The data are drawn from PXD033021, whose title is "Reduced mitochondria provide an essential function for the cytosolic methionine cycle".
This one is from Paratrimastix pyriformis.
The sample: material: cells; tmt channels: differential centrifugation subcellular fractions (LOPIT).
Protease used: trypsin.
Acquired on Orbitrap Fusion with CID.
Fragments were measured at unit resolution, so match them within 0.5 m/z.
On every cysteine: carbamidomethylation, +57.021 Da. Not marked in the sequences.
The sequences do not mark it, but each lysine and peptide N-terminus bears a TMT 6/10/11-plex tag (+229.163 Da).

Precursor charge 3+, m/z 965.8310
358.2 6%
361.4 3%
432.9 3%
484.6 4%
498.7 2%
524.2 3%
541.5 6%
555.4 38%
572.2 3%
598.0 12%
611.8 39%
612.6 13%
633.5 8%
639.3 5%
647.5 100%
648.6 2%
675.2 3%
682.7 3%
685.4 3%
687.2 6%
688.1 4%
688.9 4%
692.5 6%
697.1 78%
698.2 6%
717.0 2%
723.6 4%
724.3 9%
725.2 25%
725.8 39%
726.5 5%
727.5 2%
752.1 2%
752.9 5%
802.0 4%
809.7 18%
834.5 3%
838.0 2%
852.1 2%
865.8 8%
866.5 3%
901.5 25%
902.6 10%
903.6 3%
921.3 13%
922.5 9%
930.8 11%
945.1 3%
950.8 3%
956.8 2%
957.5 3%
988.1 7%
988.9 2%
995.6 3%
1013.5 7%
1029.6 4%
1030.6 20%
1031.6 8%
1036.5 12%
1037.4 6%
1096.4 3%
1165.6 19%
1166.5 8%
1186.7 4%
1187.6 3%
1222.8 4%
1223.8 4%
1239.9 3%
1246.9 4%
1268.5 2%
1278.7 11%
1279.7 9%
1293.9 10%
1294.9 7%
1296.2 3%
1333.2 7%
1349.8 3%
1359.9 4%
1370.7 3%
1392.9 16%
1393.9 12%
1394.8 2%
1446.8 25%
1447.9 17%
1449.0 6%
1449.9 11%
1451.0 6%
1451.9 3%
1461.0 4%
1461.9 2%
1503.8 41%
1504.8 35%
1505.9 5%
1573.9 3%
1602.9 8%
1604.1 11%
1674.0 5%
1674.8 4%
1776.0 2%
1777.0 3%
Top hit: KYNMNLAVGPALEDSFYYEGR
Confidence: secure
PTMs: only the fixed ones; Elemental formula: C126[13C]8H201N29[15N]2O38S; Matched intensity: 64%; Backbone bonds with an ion: 14 of 20; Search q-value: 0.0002; Species: Paratrimastix pyriformis
Assigned peaks: 647.5 (b7 2+) | 697.1 (b8 2+) | 1503.8 (y13) | 725.8 (b9 2+) | 611.8 (b6 2+) | 555.4 (b5 2+) | 1504.8 (y13 iso1) | 1446.8 (y12) | 1165.6 (y9) | 809.7 (b11 2+) | 1447.9 (y12 iso1) | 1392.9 (b8) | 1036.5 (y8) | 1393.9 (b8 iso1) | 1278.7 (y10) | 1449.9 (b9) | 930.8 (b13 2+) | 1293.9 (b7) | 1279.7 (y10 iso1) | 724.3 (y12 2+) | 1602.9 (y14) | 1166.5 (y9 iso1) | 1294.9 (b7 iso1) | 1037.4 (y8 iso1) | 1451.0 (b9 iso1) | 1674.0 (y15) | 1674.8 (y15 iso1) | 1222.8 (b6) | 802.0 (y14 2+) | 1223.8 (b6 iso1) | 1186.7 (b17 2+) | 1349.8 (y11) | 432.9 (b3 2+) | 834.5 (y6) | 361.4 (y3) | 995.6 (b4)